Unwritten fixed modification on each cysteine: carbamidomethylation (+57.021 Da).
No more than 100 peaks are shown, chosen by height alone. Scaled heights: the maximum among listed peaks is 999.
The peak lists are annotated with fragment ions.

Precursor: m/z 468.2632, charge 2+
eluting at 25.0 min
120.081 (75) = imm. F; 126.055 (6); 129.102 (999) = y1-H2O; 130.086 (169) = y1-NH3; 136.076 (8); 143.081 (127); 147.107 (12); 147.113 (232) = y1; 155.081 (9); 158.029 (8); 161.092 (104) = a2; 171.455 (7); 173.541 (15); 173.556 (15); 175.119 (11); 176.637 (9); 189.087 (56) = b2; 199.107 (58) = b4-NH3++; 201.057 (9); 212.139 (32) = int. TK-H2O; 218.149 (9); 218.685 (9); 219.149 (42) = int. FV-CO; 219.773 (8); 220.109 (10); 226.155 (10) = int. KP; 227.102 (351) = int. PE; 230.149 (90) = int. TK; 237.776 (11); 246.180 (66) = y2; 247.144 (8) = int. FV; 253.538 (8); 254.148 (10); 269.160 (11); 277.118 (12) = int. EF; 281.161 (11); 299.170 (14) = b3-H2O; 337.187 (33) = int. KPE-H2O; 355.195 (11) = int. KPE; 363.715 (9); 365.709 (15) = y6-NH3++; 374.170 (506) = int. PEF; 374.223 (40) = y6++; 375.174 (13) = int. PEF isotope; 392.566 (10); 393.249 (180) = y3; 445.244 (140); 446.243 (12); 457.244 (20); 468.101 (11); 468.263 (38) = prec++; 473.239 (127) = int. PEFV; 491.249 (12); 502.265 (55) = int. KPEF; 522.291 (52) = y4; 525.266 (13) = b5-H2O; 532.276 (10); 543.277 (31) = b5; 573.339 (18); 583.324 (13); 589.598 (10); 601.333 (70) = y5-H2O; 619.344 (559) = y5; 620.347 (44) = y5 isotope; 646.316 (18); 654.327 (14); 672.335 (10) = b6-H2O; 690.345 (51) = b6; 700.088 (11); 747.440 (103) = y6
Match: STKPEFVK (prob. 99%)
Elemental formula: C43H70N10O13
Theoretical neutral mass: 934.5124 Da
Mass error: -0.6 ppm
Cleavages seen: 6 of 7
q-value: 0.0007
Residues the ladder does not order: S1-T2

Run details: Digestion enzyme: trypsin. Run on Orbitrap Fusion.